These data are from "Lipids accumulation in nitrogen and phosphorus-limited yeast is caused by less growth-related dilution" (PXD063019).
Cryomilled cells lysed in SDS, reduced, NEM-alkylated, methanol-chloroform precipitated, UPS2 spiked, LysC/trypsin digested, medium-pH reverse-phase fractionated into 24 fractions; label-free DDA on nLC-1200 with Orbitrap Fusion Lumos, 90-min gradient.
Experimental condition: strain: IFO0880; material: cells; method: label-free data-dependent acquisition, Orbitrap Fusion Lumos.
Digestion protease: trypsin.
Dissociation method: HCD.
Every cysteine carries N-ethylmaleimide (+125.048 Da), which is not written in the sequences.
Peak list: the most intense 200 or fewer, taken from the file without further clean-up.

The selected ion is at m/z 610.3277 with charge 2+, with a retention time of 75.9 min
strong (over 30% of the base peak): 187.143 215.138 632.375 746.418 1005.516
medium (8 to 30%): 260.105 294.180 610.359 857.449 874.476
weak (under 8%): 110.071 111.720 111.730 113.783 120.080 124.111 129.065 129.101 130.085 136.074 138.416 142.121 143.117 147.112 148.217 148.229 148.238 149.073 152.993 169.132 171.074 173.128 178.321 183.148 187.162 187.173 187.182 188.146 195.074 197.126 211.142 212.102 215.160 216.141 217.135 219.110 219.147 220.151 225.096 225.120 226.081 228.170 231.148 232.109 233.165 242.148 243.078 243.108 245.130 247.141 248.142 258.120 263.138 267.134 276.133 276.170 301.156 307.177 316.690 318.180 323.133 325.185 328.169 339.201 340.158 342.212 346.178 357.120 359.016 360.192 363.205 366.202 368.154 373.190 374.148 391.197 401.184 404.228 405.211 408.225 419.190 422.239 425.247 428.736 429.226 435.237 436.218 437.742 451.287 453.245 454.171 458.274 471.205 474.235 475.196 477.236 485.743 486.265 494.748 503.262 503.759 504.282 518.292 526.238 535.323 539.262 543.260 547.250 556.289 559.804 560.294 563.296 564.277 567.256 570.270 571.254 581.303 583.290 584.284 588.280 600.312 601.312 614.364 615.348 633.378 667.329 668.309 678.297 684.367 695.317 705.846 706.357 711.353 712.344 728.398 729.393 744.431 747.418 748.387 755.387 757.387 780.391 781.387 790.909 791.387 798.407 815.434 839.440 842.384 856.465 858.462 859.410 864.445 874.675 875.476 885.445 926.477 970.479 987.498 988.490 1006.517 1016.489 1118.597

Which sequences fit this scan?
TIMQNPLQFK, probability 99%

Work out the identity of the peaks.
m/z 147.112: y1
m/z 294.180: y2
m/z 422.239: y3
m/z 535.323: y4
m/z 632.375: y5
m/z 316.690: y5++
m/z 746.418: y6
m/z 874.476: y7
m/z 437.742: y7++
m/z 1005.516: y8
m/z 503.262: y8++
m/z 1118.597: y9
m/z 559.804: y9++
m/z 215.138: b2
m/z 346.178: b3
m/z 474.235: b4
m/z 588.280: b5
m/z 926.477: b8
m/z 129.101: y1-H2O
m/z 130.085: y1-NH3
m/z 276.170: y2-H2O
m/z 404.228: y3-H2O
m/z 405.211: y3-NH3
m/z 518.292: y4-NH3
m/z 615.348: y5-NH3
m/z 729.393: y6-NH3
m/z 857.449: y7-NH3
m/z 429.226: y7-NH3++
m/z 988.490: y8-NH3
m/z 494.748: y8-NH3++
m/z 197.126: b2-H2O
m/z 328.169: b3-H2O
m/z 570.270: b5-H2O
m/z 571.254: b5-NH3
m/z 668.309: b6-NH3
m/z 187.143: a2
m/z 318.180: a3
m/z 183.148: internal-PL-CO
m/z 211.142: internal-PL
m/z 212.102: internal-NP
m/z 217.135: internal-IM-CO
m/z 232.109: internal-MQ-CO
m/z 242.148: internal-LQ
m/z 243.108: internal-QN
m/z 245.130: internal-IM
m/z 260.105: internal-MQ
m/z 276.133: internal-QF
m/z 325.185: internal-NPL
m/z 339.201: internal-PLQ
m/z 373.190: internal-IMQ
m/z 374.148: internal-MQN
m/z 453.245: internal-QNPL
m/z 120.080: F immonium
m/z 216.141: b2 isotope
m/z 503.759: y8++ isotope
m/z 633.378: y5 isotope
m/z 747.418: y6 isotope
m/z 875.476: y7 isotope
m/z 1006.517: y8 isotope

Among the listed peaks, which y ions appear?
y1, y2, y3, y4, y5, y6, y7, y8 and y9.